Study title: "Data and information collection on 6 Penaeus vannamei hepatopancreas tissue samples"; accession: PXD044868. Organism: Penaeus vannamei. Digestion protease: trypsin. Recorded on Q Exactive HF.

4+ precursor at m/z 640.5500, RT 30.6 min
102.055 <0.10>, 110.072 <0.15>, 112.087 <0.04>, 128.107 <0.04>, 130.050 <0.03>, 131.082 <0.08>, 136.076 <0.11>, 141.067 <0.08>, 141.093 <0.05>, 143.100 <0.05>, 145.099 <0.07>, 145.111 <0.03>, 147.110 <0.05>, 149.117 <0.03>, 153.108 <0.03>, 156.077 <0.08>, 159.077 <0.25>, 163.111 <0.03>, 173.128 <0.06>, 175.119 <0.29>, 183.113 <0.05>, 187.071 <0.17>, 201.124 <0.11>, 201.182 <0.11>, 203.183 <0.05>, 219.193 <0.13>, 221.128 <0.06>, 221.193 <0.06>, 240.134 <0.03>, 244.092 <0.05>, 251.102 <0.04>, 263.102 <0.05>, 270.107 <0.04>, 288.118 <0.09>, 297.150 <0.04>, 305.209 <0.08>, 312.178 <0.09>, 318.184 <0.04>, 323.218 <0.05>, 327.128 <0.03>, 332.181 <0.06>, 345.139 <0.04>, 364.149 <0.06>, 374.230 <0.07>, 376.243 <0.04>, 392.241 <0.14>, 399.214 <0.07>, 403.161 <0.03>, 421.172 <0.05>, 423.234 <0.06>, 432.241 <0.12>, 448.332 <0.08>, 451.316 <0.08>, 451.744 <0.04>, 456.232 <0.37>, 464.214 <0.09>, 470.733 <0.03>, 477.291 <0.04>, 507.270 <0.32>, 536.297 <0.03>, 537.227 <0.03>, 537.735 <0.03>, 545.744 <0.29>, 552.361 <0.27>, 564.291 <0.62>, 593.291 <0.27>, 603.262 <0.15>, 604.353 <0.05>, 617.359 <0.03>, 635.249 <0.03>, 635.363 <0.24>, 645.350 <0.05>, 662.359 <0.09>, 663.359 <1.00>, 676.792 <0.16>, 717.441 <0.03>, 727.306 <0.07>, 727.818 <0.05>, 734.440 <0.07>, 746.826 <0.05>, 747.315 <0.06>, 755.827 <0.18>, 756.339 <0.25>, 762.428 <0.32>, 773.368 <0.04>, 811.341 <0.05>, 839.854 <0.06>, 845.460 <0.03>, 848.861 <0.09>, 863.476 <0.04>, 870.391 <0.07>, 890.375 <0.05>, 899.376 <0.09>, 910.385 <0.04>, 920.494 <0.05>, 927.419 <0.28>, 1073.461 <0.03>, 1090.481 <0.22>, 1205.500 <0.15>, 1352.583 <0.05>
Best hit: [iTRAQ8plex]-SN[Deamidated]GVVTGEGTFDYGNYHGSHR - 0.99
Modifications: an iTRAQ 8-plex tag on the N-terminus and deamidation on N2; Calculated mass: 2558.1729 Da; Intensity explained: 76%; Cleavages seen: 20 of 20; Stretches of unproven order: none
Fragment ions:
175.119: y1
312.178: y2
399.214: y3
456.232: y4
593.291: y5
297.150: y5++
756.339: y6
870.391: y7
927.419: y8
464.214: y8++
1090.481: y9
545.744: y9++
1205.500: y10
603.262: y10++
1352.583: y11
676.792: y11++
727.306: y12++
755.827: y13++
848.861: y15++
899.376: y16++
392.241: b1
507.270: b2
564.291: b3
663.359: b4
762.428: b5
863.476: b6
920.494: b7
910.385: y8-NH3
1073.461: y9-NH3
537.227: y9-NH3++
746.826: y13-H2O++
747.315: y13-NH3++
811.341: y14-H2O++
839.854: y15-H2O++
890.375: y16-H2O++
645.350: b4-H2O
845.460: b6-H2O
536.297: a3
635.363: a4
131.082: int. TG-CO
141.067: int. TG-H2O
159.077: int. TG
173.128: int. VT-CO
183.113: int. VT-H2O
187.071: int. GE
201.124: int. VT
244.092: int. GEG
263.102: int. FD
270.107: int. TGE-H2O
288.118: int. TGE
345.139: int. TGEG
364.149: int. TFD
421.172: int. GTFD
102.055: imm(E)
110.072: imm(H)
112.087: imm(R-NH3)
136.076: imm(Y)